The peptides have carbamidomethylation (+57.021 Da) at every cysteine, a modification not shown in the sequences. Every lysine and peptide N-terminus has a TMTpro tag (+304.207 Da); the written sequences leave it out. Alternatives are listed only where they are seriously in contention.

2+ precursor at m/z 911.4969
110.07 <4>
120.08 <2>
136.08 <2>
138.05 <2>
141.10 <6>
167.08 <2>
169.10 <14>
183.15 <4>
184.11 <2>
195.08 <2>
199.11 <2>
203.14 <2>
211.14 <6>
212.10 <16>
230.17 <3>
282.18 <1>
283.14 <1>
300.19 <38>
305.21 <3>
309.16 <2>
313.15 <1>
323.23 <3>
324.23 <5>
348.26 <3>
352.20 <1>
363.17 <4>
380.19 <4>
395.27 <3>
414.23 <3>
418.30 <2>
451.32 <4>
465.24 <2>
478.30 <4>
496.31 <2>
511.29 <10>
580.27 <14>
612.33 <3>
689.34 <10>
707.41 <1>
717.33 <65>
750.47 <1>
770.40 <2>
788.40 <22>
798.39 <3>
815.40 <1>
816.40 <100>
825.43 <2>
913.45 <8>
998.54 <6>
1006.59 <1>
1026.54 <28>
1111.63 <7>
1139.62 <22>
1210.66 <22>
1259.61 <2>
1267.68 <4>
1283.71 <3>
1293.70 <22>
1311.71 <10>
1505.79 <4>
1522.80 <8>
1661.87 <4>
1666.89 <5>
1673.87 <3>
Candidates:
* CDHVPLLATPNPAL 99%
Molecular formula: C75[13C]7H133N19[15N]2O23S
Calculated monoisotopic mass: 1820.9779 Da
Mass error: +0.7 ppm
Backbone bonds with an ion: 12 of 13
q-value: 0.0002
Species: Rattus norvegicus
Neutral mass: 1820.979 Da
Residues whose order the peaks leave open: A13-L14
Assigned peaks:
110.07 <4> imm. H
120.08 <2> unknown
136.08 <2> unknown
138.05 <2> unknown
141.10 <6> internal PA-CO
167.08 <2> unknown
169.10 <14> internal PA
183.15 <4> internal PL-CO
184.11 <2> internal PN-CO
195.08 <2> unknown
199.11 <2> internal TP
203.14 <2> y2
211.14 <6> internal PL
212.10 <16> internal PN
230.17 <3> unknown
282.18 <1> y3-H2O
283.14 <1> internal NPA
300.19 <38> y3
305.21 <3> intact tag
309.16 <2> internal PNP
313.15 <1> internal TPN
323.23 <3> unknown
324.23 <5> internal PLL
348.26 <3> unknown
352.20 <1> unknown
363.17 <4> unknown
380.19 <4> internal PNPA
395.27 <3> internal PLLA
414.23 <3> y4
418.30 <2> unknown
451.32 <4> unknown
465.24 <2> b1
478.30 <4> unknown
496.31 <2> internal PLLAT
511.29 <10> y5
580.27 <14> b2
612.33 <3> y6
689.34 <10> a3
707.41 <1> unknown
717.33 <65> b3
750.47 <1> unknown
770.40 <2> unknown
788.40 <22> a4
798.39 <3> b4-H2O
815.40 <1> unknown
816.40 <100> b4
825.43 <2> unknown
913.45 <8> b5
998.54 <6> a6
1006.59 <1> y10
1026.54 <28> b6
1111.63 <7> a7
1139.62 <22> b7
1210.66 <22> b8
1259.61 <2> unknown
1267.68 <4> unknown
1283.71 <3> a9
1293.70 <22> b9-H2O
1311.71 <10> b9
1505.79 <4> unknown
1522.80 <8> b11
1661.87 <4> unknown
1666.89 <5> unknown
1673.87 <3> b13-NH3

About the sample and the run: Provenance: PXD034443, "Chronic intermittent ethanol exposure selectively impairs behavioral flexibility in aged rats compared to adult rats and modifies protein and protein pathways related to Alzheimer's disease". Sample source (organism): Rattus norvegicus. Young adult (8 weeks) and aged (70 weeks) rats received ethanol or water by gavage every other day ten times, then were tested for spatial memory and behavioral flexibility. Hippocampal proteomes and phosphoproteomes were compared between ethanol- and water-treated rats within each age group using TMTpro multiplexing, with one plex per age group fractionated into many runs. Cleavage enzyme: trypsin. Mass spectrometer: Q Exactive HF.